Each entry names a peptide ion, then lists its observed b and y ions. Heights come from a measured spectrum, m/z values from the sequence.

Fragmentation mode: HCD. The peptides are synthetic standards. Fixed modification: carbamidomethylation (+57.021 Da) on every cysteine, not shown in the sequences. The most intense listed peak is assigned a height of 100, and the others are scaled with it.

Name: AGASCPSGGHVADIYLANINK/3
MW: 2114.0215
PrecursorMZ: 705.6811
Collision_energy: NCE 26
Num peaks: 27
129.066 8 b(2)
147.113 2 y(1)
200.103 9 b(3)
261.156 6 y(2)
287.135 7 b(4)
374.240 2 y(3)
441.680 2 b(10)++
447.166 9 b(5)
488.283 4 y(4)
491.214 3 b(11)++
559.320 8 y(5)
584.246 5 b(13)++
640.788 2 b(14)++
672.404 7 y(6)
722.320 3 b(15)++
742.896 2 y(14)++
786.412 6 y(15)++
834.939 100 y(16)++
914.954 20 y(17)++
948.551 4 y(8)
958.470 20 y(18)++
984.965 1 b(20)++
993.989 4 y(19)++
1022.499 4 y(20)++
1063.578 5 y(9)
1134.615 11 y(10)
1233.684 3 y(11)

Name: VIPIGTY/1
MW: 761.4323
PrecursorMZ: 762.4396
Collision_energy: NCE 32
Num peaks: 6
182.081 15 y(1)
213.160 10 b(2)
283.129 5 y(2)
310.213 9 b(3)
340.150 6 y(3)
550.287 100 y(5)

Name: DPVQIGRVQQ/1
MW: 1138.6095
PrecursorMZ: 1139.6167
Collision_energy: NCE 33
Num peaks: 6
312.155 1 b(3)
440.214 5 b(4)
553.298 3 b(5)
766.421 1 b(7)
993.548 1 b(9)
1024.590 100 y(9)

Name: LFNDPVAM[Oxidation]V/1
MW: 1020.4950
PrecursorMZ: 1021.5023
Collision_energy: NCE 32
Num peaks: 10
261.160 34 b(2)
265.122 20 y(2)
336.159 49 y(3)
375.203 13 b(3)
490.230 57 b(4)
532.280 100 y(5)
587.282 16 b(5)
686.351 24 b(6)
757.388 36 b(7)
904.423 11 b(8)